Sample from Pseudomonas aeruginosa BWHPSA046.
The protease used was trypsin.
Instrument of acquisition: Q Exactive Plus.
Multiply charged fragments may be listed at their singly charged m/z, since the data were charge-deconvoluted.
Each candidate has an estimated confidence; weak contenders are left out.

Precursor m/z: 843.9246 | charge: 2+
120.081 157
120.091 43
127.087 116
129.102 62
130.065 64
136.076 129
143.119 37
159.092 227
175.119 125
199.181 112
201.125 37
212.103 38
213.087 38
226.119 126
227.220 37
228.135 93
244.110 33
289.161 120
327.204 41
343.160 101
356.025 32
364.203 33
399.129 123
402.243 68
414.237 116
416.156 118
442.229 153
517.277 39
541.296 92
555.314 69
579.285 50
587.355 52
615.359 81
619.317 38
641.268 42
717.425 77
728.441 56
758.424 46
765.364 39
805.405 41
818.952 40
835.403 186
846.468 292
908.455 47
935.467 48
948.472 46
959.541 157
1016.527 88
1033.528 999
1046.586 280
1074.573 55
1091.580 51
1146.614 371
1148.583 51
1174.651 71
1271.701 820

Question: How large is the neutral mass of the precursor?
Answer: 1685.835 Da; that is (m/z − 1.00728) times 2.

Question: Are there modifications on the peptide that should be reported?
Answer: No, none to report.

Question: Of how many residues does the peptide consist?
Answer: It contains 16 residues.

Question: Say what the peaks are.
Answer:
- y1, 175.119
- y3, 289.161
- y4, 402.243
- y7, 717.425
- y8, 846.468
- y9, 959.541
- y10, 1046.586
- y11, 1174.651
- y12, 1271.701
- b2, 244.110
- b4, 416.156
- b6, 641.268
- precursor-NH3++, 835.403
- internal-LGG, 228.135
- immonium W, 159.092

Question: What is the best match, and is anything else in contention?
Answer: WGGDPQSIETTILGGR
Assignment confidence: very high
Runners-up: none close

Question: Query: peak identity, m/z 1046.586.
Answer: m/z 1046.586 is labelled y10, which refers to the last 10 residues (SIETTILGGR), charge 1+.